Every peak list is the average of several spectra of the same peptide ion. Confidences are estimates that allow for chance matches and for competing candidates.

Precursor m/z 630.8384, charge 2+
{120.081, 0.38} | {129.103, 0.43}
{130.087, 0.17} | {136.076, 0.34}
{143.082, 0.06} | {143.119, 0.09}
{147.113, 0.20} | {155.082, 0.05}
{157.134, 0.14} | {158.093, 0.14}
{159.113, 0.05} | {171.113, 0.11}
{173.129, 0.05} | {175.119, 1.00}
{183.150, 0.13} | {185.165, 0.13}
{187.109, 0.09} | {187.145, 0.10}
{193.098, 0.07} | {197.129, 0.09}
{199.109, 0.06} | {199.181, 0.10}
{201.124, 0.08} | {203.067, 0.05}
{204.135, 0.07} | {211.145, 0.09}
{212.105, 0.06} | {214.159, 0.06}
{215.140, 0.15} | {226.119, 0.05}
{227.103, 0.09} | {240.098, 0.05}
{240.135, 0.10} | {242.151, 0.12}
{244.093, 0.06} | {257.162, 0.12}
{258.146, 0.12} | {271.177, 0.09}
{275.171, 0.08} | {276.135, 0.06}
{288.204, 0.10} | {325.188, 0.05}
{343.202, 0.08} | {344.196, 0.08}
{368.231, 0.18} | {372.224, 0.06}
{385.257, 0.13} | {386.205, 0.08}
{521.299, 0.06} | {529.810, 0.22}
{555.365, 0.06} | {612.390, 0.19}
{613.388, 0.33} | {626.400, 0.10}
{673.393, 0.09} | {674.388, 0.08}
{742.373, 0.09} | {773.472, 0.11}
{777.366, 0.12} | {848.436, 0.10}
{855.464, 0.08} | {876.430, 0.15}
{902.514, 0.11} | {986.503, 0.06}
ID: SDREFAAVPIR (prob. 99%)
Mods: none
Matched intensity: 38%
Bonds covered: 8 of 10
Residues whose order the peaks leave open: S1-D2, A7-V8
Fragment annotation:
| m/z | ion |
|---|---|
| 175.119 | y1 |
| 120.081 | imm F |
| 529.810 | y9++ |
| 368.231 | y3-NH3 |
| 876.430 | b8 |
| 158.093 | y1-NH3 |
| 385.257 | y3 |
| 242.151 | int AAV |
| 773.472 | y7 |
| 902.514 | y8 |
| 848.436 | a8 |
| 288.204 | y2 |
| 626.400 | y6 |
| 271.177 | y2-NH3 |
| 555.365 | y5 |
| 521.299 | y9-NH3++ |
| 203.067 | b2 |

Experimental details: Species of origin: Escherichia coli. Fragmentation | HCD.